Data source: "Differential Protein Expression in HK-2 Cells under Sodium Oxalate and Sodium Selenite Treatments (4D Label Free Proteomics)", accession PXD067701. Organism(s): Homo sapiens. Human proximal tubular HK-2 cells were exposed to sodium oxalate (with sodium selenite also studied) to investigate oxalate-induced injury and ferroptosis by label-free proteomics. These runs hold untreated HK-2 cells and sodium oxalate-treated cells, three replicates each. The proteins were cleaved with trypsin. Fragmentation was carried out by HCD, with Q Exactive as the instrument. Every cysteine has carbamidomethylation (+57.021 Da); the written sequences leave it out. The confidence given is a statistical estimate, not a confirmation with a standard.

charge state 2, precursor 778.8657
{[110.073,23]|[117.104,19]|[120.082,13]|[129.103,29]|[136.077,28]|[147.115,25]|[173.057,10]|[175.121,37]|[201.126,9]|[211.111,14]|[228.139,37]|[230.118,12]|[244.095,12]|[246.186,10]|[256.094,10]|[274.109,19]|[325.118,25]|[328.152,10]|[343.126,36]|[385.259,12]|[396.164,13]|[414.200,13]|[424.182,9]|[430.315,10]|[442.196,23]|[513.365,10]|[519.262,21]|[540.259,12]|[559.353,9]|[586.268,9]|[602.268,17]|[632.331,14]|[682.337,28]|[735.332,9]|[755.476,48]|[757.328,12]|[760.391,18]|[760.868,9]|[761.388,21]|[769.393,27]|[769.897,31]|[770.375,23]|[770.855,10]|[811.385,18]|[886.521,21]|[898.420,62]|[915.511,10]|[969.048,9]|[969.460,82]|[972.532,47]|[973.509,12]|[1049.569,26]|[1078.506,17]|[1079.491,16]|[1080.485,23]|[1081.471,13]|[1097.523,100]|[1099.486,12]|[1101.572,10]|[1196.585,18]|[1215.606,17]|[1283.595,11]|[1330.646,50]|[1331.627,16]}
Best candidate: DGTSVQASESCLFR
Confidence in the match: 0.99
Not ruled out: nothing close
Modified residues: only the fixed ones | Molecular formula: C63H101N19O25S | Precursor error: +14.9 ppm | Bonds covered: 9 of 13 | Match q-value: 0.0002 | Specificity: one end was not made by the enzyme
Fragment ions: 1097.523 [y9] | 969.460 [y8] | 898.420 [y7] | 175.121 [y1] | 343.126 [b4-18] | 682.337 [y5] | 1080.485 [y9-17] | 442.196 [b5-18] | 274.109 [b3] | 1196.585 [y10] | 811.385 [y6] | 1079.491 [y9-18] | 120.082 [F immonium] | 540.259 [y9-18^2+] | 173.057 [b2] | 256.094 [b3-18]